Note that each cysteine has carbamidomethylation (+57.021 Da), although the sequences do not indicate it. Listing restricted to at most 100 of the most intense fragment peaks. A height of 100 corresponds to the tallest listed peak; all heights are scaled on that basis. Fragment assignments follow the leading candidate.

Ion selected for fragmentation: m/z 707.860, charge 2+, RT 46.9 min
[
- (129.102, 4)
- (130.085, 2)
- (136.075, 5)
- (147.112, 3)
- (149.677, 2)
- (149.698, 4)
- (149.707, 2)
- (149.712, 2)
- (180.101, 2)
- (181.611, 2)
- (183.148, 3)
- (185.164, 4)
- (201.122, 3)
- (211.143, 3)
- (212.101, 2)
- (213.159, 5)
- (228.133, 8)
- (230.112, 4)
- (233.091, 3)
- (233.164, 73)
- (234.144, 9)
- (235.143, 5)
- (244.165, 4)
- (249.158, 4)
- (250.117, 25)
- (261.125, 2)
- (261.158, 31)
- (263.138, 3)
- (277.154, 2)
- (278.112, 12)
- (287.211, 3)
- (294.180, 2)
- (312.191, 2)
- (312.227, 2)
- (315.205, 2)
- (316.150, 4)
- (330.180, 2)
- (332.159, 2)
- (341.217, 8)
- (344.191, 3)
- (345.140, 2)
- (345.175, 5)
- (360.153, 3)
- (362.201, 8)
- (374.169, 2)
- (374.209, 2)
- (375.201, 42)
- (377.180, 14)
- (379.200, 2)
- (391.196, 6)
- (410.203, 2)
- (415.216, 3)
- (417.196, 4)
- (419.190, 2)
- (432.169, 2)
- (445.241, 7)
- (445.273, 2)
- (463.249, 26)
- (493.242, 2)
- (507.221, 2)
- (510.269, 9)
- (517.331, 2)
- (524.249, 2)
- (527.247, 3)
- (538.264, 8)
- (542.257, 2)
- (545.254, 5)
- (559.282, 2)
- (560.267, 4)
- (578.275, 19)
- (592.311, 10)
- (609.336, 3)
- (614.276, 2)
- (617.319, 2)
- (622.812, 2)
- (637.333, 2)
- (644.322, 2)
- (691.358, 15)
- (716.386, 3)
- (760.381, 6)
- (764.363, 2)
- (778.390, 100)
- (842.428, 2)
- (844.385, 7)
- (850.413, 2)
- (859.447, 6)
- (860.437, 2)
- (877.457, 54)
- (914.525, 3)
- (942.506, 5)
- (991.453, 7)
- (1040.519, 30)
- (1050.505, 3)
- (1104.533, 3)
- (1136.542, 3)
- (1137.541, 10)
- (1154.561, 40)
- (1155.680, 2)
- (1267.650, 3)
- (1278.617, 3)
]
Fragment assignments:
- 147.112: y1
- 234.144: y2
- 362.201: y3
- 463.249: y4
- 578.275: y5
- 691.358: y6
- 778.390: y7
- 877.457: y8
- 1040.519: y9
- 1154.561: y10
- 1267.650: y11
- 261.158: b2
- 375.201: b3
- 538.264: b4
- 637.333: b5
- 129.102: y1-H2O
- 130.085: y1-NH3
- 344.191: y3-H2O
- 345.175: y3-NH3
- 445.241: y4-H2O
- 560.267: y5-H2O
- 760.381: y7-H2O
- 859.447: y8-H2O
- 860.437: y8-NH3
- 1137.541: y10-NH3
- 233.164: a2
- 510.269: a4
- 609.336: a5
- 201.122: internal-SL
- 212.101: internal-TQ-H2O
- 228.133: internal-LN
- 230.112: internal-TQ
- 235.143: internal-YV-CO
- 250.117: internal-NY-CO
- 263.138: internal-YV
- 278.112: internal-NY
- 316.150: internal-SLD
- 345.140: internal-DTQ
- 377.180: internal-NYV
- 391.196: internal-LNY
- 415.216: internal-VSLD
- 417.196: internal-SLDT
- 432.169: internal-DTQS
- 136.075: imm(Y)
Candidates, best first:
  FLNYVSLDTQSK (confidence 99%)
Chemical formula: C64H99N15O21
Intensity explained: 80%
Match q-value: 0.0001
Neutral mass: 1413.705 Da
Residues whose order the peaks leave open: none

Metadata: The sample was digested using trypsin. The instrument in this experiment was Orbitrap Fusion Lumos; ions were fragmented by HCD.